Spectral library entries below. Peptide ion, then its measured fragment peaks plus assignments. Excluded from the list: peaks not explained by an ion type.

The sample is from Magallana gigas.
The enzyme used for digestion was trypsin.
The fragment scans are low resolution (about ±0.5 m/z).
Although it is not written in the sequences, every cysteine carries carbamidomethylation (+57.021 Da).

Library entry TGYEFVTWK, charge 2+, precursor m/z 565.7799
[
- 322.26,0.21 b3
- 434.35,0.55 y3
- 486.89,0.73 y7 2+
- 515.39,0.37 y8 2+ or y4-H2O
- 533.33,0.42 y4
- 534.40,0.18 y4 M+1
- 556.77,1.00 precursor-H2O 2+
- 680.39,0.79 y5
- 681.48,0.23 y5 M+1
- 697.39,0.38 b6
- 809.40,0.85 y6
- 810.46,0.23 y6 M+1
- 972.47,0.43 y7
- 973.46,0.18 y7 M+1
]
Conf.: secure

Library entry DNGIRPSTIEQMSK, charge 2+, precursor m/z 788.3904
[
- 365.29,0.03 y3
- 475.18,0.03 y4-H2O
- 476.27,0.05 y4-NH3
- 493.32,0.05 y4
- 528.31,0.02 a5
- 556.41,0.08 b5
- 588.81,0.13 y10 2+
- 604.34,0.03 y5-H2O
- 622.37,0.04 y5
- 731.13,1.00 y13 2+
- 735.49,0.02 y6
- 779.72,0.34 precursor-H2O 2+
- 841.50,0.03 b8
- 937.49,0.04 b9-NH3
- 954.52,0.09 b9
- 955.53,0.04 b9 M+1
- 1020.45,0.08 y9
- 1021.43,0.04 y9 M+1
- 1083.58,0.15 b10
- 1084.58,0.07 b10 M+1
- 1176.59,0.06 y10
- 1211.60,0.09 b11
- 1212.68,0.04 b11 M+1
- 1342.69,0.09 b12
- 1343.68,0.07 b12 M+1
- 1429.73,0.05 b13
- 1430.67,0.03 b13 M+1
]
Conf.: secure

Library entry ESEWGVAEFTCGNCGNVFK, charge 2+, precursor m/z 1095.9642
[
- 571.19,0.25 b5-H2O
- 589.29,0.08 b5
- 670.28,0.35 b6-H2O
- 671.31,0.11 b6-H2O M+1
- 688.40,0.12 b6
- 724.45,0.26 y6
- 741.34,0.28 b7-H2O
- 742.42,0.09 b7-H2O M+1
- 759.37,0.11 b7
- 830.59,0.10 y15 2+
- 838.43,0.12 y7
- 870.44,0.23 b8-H2O
- 871.39,0.09 b8-H2O M+1
- 888.29,0.25 b8
- 889.34,0.10 b8 M+1
- 895.44,0.58 y8
- 896.52,0.21 y8 M+1
- 923.72,0.65 y16 2+
- 987.89,0.12 y17 2+
- 1017.42,0.17 b9-H2O
- 1035.30,0.25 b9
- 1055.42,0.43 y9
- 1056.44,0.25 y9 M+1
- 1156.51,0.67 y10
- 1157.41,0.40 y10 M+1
- 1296.51,0.12 b11
- 1303.56,0.94 y11
- 1304.53,0.57 y11 M+1
- 1432.61,0.67 y12
- 1433.60,0.52 y12 M+1
- 1485.64,0.10 y13-H2O
- 1486.73,0.10 y13-H2O M+1
- 1503.60,1.00 y13
- 1504.61,0.66 y13 M+1
- 1602.74,0.08 y14
- 1659.71,0.26 y15
- 1660.72,0.21 y15 M+1
]
Conf.: secure

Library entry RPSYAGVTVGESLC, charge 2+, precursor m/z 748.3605
[
- 565.28,0.19 y5
- 664.30,0.10 y6
- 713.47,0.18 b7-H2O
- 739.57,1.00 precursor-H2O 2+
- 765.41,0.20 y7
- 766.39,0.10 y7 M+1
- 832.52,0.15 b8
- 903.49,0.21 y9-H2O or a9
- 931.56,0.38 b9
- 932.51,0.21 b9 M+1
- 988.67,0.11 b10
- 1117.56,0.16 b11
- 1118.61,0.14 b11 M+1
- 1317.69,0.17 b13
- 1318.73,0.14 b13 M+1
]
Conf.: secure

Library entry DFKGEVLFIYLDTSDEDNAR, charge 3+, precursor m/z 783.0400
[
- 475.28,0.07 y4
- 525.37,0.13 b9 2+
- 604.33,0.09 y5
- 607.00,0.23 b10 2+
- 649.59,0.17 y11 2+
- 663.23,0.08 b11 2+
- 676.24,0.07 b6
- 719.35,0.31 y6
- 771.50,1.00 b13 2+
- 789.36,0.07 b7
- 806.24,0.33 y7
- 807.28,0.09 y7 M+1
- 815.08,0.16 b14 2+
- 907.32,0.15 y8
- 936.48,0.24 b8
- 937.51,0.18 b8 M+1
- 1004.33,0.16 y9-H2O
- 1022.35,0.25 y9
- 1023.42,0.18 y9 M+1
- 1049.47,0.16 b9
- 1118.40,0.07 y10-NH3
- 1212.58,0.09 b10
- 1213.59,0.07 b10 M+1
]
Conf.: secure